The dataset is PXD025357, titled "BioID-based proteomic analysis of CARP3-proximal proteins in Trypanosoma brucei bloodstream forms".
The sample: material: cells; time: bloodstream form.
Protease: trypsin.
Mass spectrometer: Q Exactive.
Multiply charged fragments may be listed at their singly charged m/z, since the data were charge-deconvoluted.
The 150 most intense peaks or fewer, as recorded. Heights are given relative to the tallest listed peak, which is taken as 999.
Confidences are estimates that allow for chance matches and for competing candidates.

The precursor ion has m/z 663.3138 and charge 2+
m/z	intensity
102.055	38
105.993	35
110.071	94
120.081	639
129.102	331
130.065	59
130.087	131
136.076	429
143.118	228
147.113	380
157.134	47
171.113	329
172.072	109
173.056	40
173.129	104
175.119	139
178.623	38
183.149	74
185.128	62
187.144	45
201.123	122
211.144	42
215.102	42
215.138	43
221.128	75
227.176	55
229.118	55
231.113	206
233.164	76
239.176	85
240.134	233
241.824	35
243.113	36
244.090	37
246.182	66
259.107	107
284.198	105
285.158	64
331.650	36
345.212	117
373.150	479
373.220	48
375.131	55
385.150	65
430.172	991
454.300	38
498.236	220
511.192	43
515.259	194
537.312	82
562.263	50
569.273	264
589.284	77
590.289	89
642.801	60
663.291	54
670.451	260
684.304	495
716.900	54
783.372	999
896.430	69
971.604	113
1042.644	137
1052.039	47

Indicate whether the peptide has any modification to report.
Yes, this peptide carries cyclisation to pyroglutamate on the N-terminus and carbamidomethylation on C8.

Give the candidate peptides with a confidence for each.
[-17.0265]-QFNGIVDC[+57.0215]YVK - confident

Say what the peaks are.
120.081 is imm F, 129.102 is y1-H2O, 130.087 is y1-NH3, 136.076 is imm Y, 143.118 is internal-GI-CO, 147.113 is y1, 171.113 is internal-GI, 172.072 is internal-NG, 215.102 is internal-VD, 231.113 is a2, 246.182 is y2, 259.107 is b2, 285.158 is internal-NGI, 373.150 is b3, 375.131 is internal-VDC[+57.0215], 430.172 is b4, 569.273 is y4, 684.304 is y5, 783.372 is y6

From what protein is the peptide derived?
ADP/ATP translocase (Tb10.61.1810, Q388C4), residues 161 to 171.

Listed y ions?
y1, y2, y4, y5 and y6.